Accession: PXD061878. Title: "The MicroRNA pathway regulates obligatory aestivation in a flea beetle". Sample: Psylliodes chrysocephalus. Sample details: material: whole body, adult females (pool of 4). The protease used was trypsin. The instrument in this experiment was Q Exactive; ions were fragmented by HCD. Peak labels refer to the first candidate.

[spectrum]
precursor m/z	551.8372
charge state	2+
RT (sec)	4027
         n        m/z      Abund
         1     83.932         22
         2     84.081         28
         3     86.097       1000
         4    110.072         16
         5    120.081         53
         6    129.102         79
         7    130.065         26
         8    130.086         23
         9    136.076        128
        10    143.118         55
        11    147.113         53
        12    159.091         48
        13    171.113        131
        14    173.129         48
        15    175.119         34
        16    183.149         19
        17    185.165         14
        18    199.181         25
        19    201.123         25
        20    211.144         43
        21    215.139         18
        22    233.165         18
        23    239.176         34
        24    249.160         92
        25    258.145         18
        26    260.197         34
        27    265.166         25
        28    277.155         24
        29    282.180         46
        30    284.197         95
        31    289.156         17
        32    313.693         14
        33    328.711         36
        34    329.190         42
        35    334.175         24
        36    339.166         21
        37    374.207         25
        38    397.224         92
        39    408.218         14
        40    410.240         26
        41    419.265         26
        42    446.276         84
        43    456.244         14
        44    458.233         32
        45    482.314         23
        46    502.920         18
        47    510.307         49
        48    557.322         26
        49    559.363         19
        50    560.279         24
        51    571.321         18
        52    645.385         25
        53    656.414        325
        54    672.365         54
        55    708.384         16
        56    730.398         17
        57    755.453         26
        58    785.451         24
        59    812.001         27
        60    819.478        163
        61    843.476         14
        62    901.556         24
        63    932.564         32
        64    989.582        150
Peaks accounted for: 147.113 (y1) | 260.197 (y2) | 446.276 (y3) | 559.363 (y4) | 656.414 (y5) | 328.711 (y5²⁺) | 819.478 (y6) | 410.240 (y6²⁺) | 932.564 (y7) | 989.582 (y8) | 171.113 (b2) | 284.197 (b3) | 843.476 (b7) | 129.102 (y1-H2O) | 130.086 (y1-NH3) | 143.118 (a2) | 183.149 (internal-PL-CO) | 211.144 (internal-PL) | 249.160 (internal-IY-CO) | 277.155 (internal-IY) | 334.175 (internal-GIY) | 374.207 (internal-IYP) | 397.224 (internal-PLW) | 510.307 (internal-PLWL) | 84.081 (imm(K-NH3)) | 86.097 (imm(L/I)) | 136.076 (imm(Y)) | 159.091 (imm(W))
Putative IDs: {"IGIYPLWLK": "99%"}
Theoretical neutral mass: 1101.6587 Da
Explained intensity: 76%
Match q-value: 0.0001
Protein match: Large ribosomal subunit protein uL3m (PSYICH_LOCUS9645, A0A9P0D3H6)
Protein positions: 108-116
Neutral mass: 1101.660 Da
Stretches of unproven order: none
Another precursor seems to contribute: VSLIPTGTVITIEGPR [z=3] - 175.119 (y1) | 458.233 (y4) | 571.321 (y5) | 672.365 (y6) | 785.451 (y7)